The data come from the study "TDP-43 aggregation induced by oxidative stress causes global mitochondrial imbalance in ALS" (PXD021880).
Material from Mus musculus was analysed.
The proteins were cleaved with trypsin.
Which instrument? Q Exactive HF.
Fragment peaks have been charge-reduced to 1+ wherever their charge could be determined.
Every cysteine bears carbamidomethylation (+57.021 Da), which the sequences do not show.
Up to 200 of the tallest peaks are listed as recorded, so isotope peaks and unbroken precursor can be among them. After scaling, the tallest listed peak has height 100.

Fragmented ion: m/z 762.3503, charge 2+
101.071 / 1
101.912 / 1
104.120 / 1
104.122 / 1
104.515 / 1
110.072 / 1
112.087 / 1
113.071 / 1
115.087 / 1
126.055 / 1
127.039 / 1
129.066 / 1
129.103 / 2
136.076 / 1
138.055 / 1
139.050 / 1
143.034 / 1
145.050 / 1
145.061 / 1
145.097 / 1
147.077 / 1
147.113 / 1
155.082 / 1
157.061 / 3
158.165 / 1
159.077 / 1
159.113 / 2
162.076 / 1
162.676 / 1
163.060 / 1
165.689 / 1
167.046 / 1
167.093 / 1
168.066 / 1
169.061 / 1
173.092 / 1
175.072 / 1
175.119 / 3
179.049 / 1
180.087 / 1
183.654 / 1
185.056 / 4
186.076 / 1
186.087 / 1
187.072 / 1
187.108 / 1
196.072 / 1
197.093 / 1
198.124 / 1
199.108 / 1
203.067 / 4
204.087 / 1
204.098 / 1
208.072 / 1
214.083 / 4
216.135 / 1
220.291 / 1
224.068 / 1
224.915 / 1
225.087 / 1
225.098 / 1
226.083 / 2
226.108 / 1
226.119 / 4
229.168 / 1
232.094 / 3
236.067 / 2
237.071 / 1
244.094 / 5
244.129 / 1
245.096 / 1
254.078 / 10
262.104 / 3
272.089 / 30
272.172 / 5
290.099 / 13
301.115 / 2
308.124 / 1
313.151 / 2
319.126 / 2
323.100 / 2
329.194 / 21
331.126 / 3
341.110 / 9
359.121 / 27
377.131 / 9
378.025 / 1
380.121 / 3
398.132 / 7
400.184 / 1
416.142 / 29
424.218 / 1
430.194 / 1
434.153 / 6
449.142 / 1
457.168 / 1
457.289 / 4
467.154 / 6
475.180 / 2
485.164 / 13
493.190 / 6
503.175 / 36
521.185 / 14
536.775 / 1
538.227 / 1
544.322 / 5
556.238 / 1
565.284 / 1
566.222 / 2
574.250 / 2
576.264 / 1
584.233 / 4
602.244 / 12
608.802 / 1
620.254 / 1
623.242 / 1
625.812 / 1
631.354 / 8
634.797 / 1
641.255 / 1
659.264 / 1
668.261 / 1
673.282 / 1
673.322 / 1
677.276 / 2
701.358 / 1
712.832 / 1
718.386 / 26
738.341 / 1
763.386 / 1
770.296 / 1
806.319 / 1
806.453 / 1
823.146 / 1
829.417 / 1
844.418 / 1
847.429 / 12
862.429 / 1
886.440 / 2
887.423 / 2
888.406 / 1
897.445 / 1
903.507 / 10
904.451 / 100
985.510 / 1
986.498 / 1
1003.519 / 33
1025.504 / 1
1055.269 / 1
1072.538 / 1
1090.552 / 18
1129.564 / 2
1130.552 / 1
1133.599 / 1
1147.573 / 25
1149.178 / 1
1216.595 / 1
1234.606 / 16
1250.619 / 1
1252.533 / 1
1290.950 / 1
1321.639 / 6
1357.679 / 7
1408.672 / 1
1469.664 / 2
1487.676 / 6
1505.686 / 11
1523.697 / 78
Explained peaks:
- 112.087: Imm-R-NH3
- 145.061: int(SG)
- 155.082: int(GP)
- 159.077: int(GE-CO)
- 159.113: int(SV-CO)
- 169.061: int(GE-H2O)
- 175.072: a2+
- 175.119: y1+
- 185.056: b2-H2O+
- 187.072: int(GE)
- 187.108: int(SV)
- 198.124: int(SK-H2O)
- 203.067: b2+
- 214.083: int(SSG-H2O)
- 216.135: int(SK)
- 226.119: int(GSV-H2O)
- 232.094: int(SSG)
- 244.129: int(GSV)
- 262.104: a3+
- 272.089: b3-H2O+
- 272.172: y2+
- 290.099: b3+
- 319.126: int(SSSG)
- 329.194: y3+
- 359.121: b4-H2O+
- 377.131: b4+
- 416.142: b5-H2O+
- 424.218: y8++
- 434.153: b5+
- 457.289: y4+
- 493.190: a6+
- 503.175: b6-H2O+
- 521.185: b6+
- 536.775: y11-H2O++
- 544.322: y5+
- 565.284: y12-H2O++
- 602.244: b7-H2O+
- 608.802: y13-H2O++
- 620.254: b7+
- 631.354: y6+
- 659.264: b8-H2O+
- 677.276: b8+
- 701.358: y7-NH3+
- 718.386: y7+
- 806.319: b9+
- 829.417: y8-H2O+
- 847.429: y8+
- 886.440: y9-H2O+
- 887.423: y9-NH3+
- 904.451: y9+
- 985.510: y10-H2O+
- 986.498: y10-NH3+
- 1003.519: y10+
- 1072.538: y11-H2O+
- 1090.552: y11+
- 1129.564: y12-H2O+
- 1130.552: y12-NH3+
- 1147.573: y12+
- 1216.595: y13-H2O+
- 1234.606: y13+
- 1252.533: b14+
- 1321.639: y14+
- 1408.672: y15+
- 1523.697: parent+
Best candidate: [+27.9949]-SSSSGSVGESSSKGPR - 0.85 or anything else - 0.15
Precursor error: +0.1 ppm
Explained intensity: 79%
Protein match: Keratin, type I cytoskeletal 10 (KRT10, P13645)
Location: 568-583
Protein's organism: Homo sapiens
Order taken from the database: none